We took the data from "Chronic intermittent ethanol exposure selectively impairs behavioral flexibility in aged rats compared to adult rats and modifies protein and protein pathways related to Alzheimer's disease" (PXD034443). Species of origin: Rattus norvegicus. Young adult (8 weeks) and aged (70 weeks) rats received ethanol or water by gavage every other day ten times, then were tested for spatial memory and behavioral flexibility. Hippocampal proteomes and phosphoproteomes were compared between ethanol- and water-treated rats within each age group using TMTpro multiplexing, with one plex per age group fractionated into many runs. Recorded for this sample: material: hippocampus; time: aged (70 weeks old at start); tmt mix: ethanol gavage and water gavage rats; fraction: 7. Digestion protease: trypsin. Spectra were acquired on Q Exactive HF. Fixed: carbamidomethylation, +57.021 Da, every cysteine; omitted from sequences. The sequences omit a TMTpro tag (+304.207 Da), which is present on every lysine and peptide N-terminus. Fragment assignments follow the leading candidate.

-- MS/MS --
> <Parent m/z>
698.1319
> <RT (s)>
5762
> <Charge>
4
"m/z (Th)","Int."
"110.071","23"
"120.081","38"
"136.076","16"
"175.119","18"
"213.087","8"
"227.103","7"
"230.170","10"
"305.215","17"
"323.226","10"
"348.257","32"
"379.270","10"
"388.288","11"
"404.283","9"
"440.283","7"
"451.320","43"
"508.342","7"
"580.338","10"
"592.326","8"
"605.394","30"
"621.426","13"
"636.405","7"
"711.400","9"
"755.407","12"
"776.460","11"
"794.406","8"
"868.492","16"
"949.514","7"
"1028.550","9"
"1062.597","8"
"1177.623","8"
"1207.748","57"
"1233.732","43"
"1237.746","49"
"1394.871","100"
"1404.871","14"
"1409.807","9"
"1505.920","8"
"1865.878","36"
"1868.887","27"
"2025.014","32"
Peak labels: 451.320 y1 +K, 621.426 y3 +GL, 711.400 b4, 348.257 a1, 120.081 Imm-F, 136.076 Imm-Y, 305.215 tag ion
Sequences that fit:
* ASTFCGTPDYIAPEILQGLK | 60%